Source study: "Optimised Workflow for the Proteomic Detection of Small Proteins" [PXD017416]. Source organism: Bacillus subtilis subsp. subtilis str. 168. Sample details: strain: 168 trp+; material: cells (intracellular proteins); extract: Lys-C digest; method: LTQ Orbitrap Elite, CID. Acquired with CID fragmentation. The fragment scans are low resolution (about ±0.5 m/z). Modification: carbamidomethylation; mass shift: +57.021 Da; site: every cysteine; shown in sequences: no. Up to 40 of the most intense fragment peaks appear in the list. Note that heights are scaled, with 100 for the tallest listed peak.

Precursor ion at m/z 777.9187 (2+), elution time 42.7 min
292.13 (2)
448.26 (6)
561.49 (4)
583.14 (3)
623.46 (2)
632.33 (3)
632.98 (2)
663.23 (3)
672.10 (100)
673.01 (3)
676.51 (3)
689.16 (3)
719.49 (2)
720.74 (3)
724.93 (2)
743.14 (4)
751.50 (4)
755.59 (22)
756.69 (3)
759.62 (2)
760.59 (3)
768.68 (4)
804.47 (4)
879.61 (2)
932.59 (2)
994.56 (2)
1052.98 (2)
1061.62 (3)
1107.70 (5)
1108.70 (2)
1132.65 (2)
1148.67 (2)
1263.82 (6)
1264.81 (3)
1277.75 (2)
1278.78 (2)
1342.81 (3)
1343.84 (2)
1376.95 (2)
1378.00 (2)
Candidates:
* LVPLAEQGADLRIC 99%
Modified residues: only the fixed ones; Chemical formula: C67H115N19O21S; Precursor error: -0.5 ppm; Intensity explained: 68%; Backbone bonds with an ion: 10 of 13; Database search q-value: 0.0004; Protein match: Anti-sigma-B factor antagonist (rsbV, P17903); Location: 34-47; Measured neutral mass: 1553.823 Da; Cleavage: one end was not made by the enzyme; Order taken from the database: L1-V2, P3-L4, G8-A9
Peak annotations:
mz,ion
672.10,y12++
1263.82,b12+
448.26,y3+
1107.70,b11+
751.50,b7+
804.47,y7+
561.49,y4+
1264.81,b12+ 13C
676.51,y5+
1342.81,y12+
1061.62,y9+
1132.65,y10+
1108.70,b11+ 13C
1376.95,b13+
879.61,b9+
1378.00,b13+ 13C
994.56,b10+
1343.84,y12+ 13C
623.46,b6+